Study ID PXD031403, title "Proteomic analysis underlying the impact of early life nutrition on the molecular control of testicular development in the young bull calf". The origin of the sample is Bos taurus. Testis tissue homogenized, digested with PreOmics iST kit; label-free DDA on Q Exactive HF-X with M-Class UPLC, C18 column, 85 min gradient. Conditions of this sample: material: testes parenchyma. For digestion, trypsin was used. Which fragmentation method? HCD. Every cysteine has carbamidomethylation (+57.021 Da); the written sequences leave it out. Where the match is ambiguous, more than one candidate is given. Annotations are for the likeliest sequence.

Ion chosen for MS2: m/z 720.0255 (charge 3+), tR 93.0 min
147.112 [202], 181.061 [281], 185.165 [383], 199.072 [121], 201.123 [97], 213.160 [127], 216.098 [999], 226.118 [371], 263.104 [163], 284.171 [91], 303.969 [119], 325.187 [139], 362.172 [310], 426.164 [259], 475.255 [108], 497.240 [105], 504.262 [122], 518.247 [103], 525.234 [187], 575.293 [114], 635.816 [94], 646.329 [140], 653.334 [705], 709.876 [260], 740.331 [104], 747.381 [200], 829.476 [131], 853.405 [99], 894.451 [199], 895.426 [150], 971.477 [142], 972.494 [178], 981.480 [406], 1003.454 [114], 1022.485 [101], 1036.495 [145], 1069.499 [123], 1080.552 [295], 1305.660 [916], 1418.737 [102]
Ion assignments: 216.098 (b2); 1305.660 (y12); 653.334 (y12++); 981.480 (y9); 185.165 (int. VL-CO); 226.118 (int. PQ); 362.172 (int. DFV); 1080.552 (y10); 709.876 (y13++); 426.164 (int. YDF); 147.112 (y1); 747.381 (y7); 894.451 (y8); 525.234 (int. YDFV); 263.104 (int. DF); 646.329 (y6); 325.187 (int. PQV); 213.160 (int. VL); 504.262 (y4); 199.072 (b2-NH3); 575.293 (y5); 475.255 (int. DFVL); 740.331 (b6); 1418.737 (y13); 853.405 (b7); 284.171 (y2)
Possible identities: {"SQYDFVLPQVSFTAAGYHK": 0.99}
Molecular formula: C101H144N24O29; Calculated mass: 2157.0531 Da; Explained intensity: 79%; Species: Bos taurus; Order not shown by the fragments: S1-Q2, Y3-V6, P8-Q9, G16-Y17